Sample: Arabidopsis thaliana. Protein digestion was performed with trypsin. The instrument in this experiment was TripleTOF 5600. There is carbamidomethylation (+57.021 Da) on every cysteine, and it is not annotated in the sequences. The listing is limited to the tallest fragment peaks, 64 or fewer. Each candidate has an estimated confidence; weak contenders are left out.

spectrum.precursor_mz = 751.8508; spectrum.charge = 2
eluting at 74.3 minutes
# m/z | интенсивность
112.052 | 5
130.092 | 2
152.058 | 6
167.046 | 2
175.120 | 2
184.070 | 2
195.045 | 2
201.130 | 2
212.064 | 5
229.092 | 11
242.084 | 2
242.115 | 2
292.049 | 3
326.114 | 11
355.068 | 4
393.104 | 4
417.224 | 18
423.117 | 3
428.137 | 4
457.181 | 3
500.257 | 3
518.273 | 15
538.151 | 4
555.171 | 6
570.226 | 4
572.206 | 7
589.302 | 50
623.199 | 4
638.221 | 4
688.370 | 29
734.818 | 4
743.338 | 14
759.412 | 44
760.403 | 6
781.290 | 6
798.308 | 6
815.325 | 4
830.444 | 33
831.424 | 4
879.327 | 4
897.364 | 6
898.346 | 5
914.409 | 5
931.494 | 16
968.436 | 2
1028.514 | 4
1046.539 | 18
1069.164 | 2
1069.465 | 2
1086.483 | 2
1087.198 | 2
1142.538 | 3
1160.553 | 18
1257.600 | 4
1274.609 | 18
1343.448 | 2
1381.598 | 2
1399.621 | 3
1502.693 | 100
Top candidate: NNNNDTAAVATGGGAR
Certainty: almost certain, 99%
Modifications: none
Calculated mass: 1501.6869 Da
Share of listed intensity explained: 83%
Cleavages seen: 11 of 15
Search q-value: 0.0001
Precursor neutral mass: 1501.687 Da
Order not fixed by the main ion series: G12-A15
Ions assigned:
175.120  y(1)
212.064  b(2)-NH3
229.092  b(2)
326.114  b(3)-NH3
417.224  y(5)
457.181  b(4)
500.257  y(6)-H2O
518.273  y(6)
555.171  b(5)-NH3
572.206  b(5)
589.302  y(7)
688.370  y(8)
743.338  precursor-NH3^2
759.412  y(9)
798.308  b(8)-NH3
815.325  b(8)
830.444  y(10)
897.364  b(9)-NH3
914.409  b(9)
931.494  y(11)
1028.514  y(12)-H2O
1046.539  y(12)
1069.465  b(11)-NH3
1086.483  b(11)
1142.538  y(13)-H2O
1160.553  y(13)
1257.600  y(14)-NH3
1274.609  y(14)
1502.693  precursor